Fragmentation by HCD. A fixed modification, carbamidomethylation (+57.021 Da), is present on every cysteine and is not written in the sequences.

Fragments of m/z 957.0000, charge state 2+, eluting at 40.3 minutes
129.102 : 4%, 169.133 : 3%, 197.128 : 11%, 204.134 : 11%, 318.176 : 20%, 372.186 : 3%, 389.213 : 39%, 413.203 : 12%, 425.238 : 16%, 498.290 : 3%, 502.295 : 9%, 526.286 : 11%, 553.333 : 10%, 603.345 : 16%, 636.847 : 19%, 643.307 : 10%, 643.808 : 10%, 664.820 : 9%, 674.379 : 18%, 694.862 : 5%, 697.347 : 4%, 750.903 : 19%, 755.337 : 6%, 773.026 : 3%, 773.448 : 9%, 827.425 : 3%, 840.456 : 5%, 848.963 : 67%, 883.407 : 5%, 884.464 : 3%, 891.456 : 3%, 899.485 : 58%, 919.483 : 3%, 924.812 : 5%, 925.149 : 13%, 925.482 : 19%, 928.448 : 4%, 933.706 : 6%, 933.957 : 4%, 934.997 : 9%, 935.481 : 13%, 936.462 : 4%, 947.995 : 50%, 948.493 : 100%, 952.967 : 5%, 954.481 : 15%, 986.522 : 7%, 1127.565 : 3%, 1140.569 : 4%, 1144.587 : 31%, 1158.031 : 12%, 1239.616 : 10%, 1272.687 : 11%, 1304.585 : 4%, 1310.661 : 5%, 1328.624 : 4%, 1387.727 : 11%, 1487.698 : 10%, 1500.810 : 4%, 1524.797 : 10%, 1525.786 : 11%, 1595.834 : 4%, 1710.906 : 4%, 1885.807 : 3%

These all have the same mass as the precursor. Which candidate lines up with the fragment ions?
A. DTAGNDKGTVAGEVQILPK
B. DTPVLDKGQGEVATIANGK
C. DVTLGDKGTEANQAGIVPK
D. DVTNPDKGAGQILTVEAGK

Result: B, DTPVLDKGQGEVATIANGK. Count the b and y ions that match: 2 for A, 22 for B, 1 for C and 2 for D.

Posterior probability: 0.99
Assignments:
ion	m/z
y(2)	204.134
y(3)	318.176
y(4)	389.213
y(5)	502.295
y(6)	603.345
y(7)	674.379
y(8)	773.448
y(12)	1144.587
y(13)	1272.687
y(13)²⁺	636.847
y(14)	1387.727
y(15)	1500.810
y(15)²⁺	750.903
y(17)²⁺	848.963
y(18)²⁺	899.485
b(4)	413.203
b(5)	526.286
b(9)	954.481
b(12)	1239.616
b(13)	1310.661
b(15)	1524.797
b(16)	1595.834
y(1)-H2O	129.102
y(4)-NH3	372.186
y(12)-NH3	1127.565
y(17)-NH3²⁺	840.456
b(9)-H2O	936.462
b(14)-H2O²⁺	697.347
a(5)	498.290
p-H2O²⁺	947.995
p-NH3²⁺	948.493
int. PV-CO	169.133
int. PV	197.128
int. PVLD	425.238
int. PVLDK	553.333